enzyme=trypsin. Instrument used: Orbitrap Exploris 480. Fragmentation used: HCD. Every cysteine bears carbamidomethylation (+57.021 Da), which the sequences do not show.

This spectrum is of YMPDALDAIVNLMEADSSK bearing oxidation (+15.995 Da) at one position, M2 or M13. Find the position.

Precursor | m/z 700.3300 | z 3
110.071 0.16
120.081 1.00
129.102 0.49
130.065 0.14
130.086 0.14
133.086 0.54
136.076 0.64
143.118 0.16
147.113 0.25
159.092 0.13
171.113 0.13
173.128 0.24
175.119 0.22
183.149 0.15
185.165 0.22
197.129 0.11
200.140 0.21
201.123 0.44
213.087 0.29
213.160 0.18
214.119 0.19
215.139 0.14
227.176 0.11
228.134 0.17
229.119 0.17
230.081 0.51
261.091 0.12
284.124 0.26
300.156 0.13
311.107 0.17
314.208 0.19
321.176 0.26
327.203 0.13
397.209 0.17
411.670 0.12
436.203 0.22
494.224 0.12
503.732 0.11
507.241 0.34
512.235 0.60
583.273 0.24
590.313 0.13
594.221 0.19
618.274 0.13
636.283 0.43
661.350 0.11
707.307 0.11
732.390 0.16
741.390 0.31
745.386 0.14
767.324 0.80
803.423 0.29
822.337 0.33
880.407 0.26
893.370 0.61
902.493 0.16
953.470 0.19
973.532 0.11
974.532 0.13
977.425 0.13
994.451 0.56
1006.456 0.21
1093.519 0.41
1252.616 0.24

The peptide is YM[Oxidation]PDALDAIVNLMEADSSK, with the modification on M2. M2 accounts for y7 at 767.324, b8 at 893.370 and y9 at 994.451, which M13 cannot do.

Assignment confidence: very high, 99%
Ion assignments: y1-H2O at 129.102 | y1-NH3 at 130.086 | immonium Y at 136.076 | y1 at 147.113 | int. PDA at 284.124 | int. DAL at 300.156 | b2 at 311.107 | y3 at 321.176 | int. IVN at 327.203 | int. PDAL at 397.209 | y4 at 436.203 | y5 at 507.241 | int. PDALD at 512.235 | int. PDALDA at 583.273 | b5 at 594.221 | y6-H2O at 618.274 | y6 at 636.283 | b6 at 707.307 | y7 at 767.324 | b7 at 822.337 | y8 at 880.407 | b8 at 893.370 | y9-NH3 at 977.425 | y9 at 994.451 | b9 at 1006.456 | y10 at 1093.519